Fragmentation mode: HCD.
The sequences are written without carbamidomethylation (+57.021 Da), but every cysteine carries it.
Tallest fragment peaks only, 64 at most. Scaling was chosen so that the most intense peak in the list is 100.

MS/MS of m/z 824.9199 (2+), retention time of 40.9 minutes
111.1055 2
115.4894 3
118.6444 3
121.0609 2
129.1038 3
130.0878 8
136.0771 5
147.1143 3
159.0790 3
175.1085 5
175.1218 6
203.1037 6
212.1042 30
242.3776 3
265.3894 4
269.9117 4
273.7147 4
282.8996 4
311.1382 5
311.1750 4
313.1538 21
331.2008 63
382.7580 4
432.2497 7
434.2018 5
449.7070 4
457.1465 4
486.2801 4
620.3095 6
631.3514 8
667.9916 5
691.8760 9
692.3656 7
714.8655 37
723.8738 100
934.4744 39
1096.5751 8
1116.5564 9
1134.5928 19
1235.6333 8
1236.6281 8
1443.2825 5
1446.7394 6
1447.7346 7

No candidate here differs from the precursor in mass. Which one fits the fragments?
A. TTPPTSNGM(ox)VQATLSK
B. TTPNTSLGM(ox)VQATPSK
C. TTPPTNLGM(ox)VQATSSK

Option B. For the b and y ions, the match counts are 4 for A, 10 for B and 4 for C.

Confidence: 0.99
Interpreted peaks: y1 +K at 147.1143, y3 +PS at 331.2008, y4 +T at 432.2497, y6 +QA at 631.3514, y9 +GM(ox)V at 934.4744, y11 +SL at 1134.5928, y12 +T at 1235.6333, y14 +PN at 1446.7394, y14++ at 723.8738, b2 +TT at 203.1037, y1-H2O at 129.1038, y1-NH3 at 130.0878, y14-CH4SO++ at 691.8760, y14-H2O++ at 714.8655, a2 at 175.1085, internal PN at 212.1042, internal TPN at 313.1538, y12 isotope at 1236.6281, y14 isotope at 1447.7346